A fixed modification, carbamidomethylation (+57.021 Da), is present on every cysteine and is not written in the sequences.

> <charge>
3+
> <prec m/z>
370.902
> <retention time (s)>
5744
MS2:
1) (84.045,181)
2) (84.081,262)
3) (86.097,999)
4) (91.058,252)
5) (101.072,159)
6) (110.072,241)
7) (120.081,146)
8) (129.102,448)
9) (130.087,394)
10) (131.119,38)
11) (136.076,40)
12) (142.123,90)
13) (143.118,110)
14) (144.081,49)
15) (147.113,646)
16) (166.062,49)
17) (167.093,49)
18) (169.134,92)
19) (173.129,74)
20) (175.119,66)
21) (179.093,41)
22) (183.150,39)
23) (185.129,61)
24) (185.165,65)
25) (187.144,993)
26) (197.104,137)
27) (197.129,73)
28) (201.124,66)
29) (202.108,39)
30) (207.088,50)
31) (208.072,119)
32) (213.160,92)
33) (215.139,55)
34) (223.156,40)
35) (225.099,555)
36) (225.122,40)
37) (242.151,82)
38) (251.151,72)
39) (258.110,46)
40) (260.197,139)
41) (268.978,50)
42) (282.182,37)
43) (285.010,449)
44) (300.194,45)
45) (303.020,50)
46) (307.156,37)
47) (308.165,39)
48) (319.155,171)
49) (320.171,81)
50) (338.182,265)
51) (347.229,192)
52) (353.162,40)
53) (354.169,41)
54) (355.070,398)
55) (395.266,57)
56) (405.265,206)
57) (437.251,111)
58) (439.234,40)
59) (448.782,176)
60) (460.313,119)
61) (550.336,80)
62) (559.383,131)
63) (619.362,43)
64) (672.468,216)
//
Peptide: TISHLVLSLK (confident, 99%)
Modifications: none
Formula: C51H91N13O14
Bond coverage: 8 of 9
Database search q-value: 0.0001
Taxon: Caenorhabditis elegans
Ion assignments: y1 at 147.113, y2 at 260.197, y3 at 347.229, y4 at 460.313, y5 at 559.383, y6 at 672.468, y7 2+ at 405.265, y8 2+ at 448.782, b2 at 215.139, b4 at 439.234, y1-H2O at 129.102, y1-NH3 at 130.087, b2-H2O at 197.129, a2 at 187.144, IS-CO internal at 173.129, LV-CO internal at 185.165, SH-CO internal at 197.104, IS internal at 201.124, SH-H2O internal at 207.088, LV internal at 213.160, HL-CO internal at 223.156, SH internal at 225.099, HL internal at 251.151, VLS-H2O internal at 282.182, VLS internal at 300.194, ISH-H2O internal at 320.171, ISH internal at 338.182, SHLV internal at 437.251, imm. K-NH3 at 84.081, imm. L/I at 86.097, imm. H at 110.072

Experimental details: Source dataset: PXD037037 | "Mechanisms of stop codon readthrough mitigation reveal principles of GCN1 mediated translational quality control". The study covers Caenorhabditis elegans and Homo sapiens. Protease: trypsin. The mass spectrometer used was Q Exactive HF, with HCD as the fragmentation method.